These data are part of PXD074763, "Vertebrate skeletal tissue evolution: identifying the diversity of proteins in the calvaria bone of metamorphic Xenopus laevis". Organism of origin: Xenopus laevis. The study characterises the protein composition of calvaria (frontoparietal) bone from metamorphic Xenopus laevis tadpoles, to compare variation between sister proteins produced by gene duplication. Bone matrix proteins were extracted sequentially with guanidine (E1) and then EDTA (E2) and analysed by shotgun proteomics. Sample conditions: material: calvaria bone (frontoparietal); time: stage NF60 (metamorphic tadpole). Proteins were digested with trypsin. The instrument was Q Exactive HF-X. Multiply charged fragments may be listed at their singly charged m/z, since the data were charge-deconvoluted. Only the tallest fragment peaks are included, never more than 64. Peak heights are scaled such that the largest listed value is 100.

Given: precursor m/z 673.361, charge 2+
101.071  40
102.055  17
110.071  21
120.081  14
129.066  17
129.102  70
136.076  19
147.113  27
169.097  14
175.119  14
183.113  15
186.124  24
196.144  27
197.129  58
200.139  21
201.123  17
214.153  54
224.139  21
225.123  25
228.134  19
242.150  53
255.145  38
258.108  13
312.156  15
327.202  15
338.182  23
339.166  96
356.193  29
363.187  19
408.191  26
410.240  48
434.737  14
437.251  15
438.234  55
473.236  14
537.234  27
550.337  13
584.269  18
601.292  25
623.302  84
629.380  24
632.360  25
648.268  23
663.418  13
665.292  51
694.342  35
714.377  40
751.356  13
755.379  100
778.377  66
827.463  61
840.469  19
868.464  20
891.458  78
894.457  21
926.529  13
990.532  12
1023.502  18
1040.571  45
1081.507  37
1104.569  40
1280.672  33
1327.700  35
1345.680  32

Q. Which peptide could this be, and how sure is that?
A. QLNVLIQENM(+15.99)K [confident]

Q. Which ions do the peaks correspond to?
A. 101.071 a1, 102.055 Imm-E, 129.102 y1-H2O, 147.113 y1, 214.153 a2, 224.139 b2-H2O, 225.123 b2-NH3, 242.150 b2, 327.202 int(LNV), 338.182 b3-H2O, 339.166 b3-NH3, 356.193 b3, 408.191 y3, 437.251 b4-H2O, 438.234 b4-NH3, 473.236 y4-CH4SO, 537.234 y4, 550.337 b5-H2O, 601.292 y5-CH4SO, 648.268 y5-NH3, 663.418 b6-H2O, 665.292 y5, 714.377 y6-CH4SO, 778.377 y6, 827.463 y7-CH4SO, 891.458 y7, 926.529 y8-CH4SO, 990.532 y8, 1040.571 y9-CH4SO, 1104.569 y9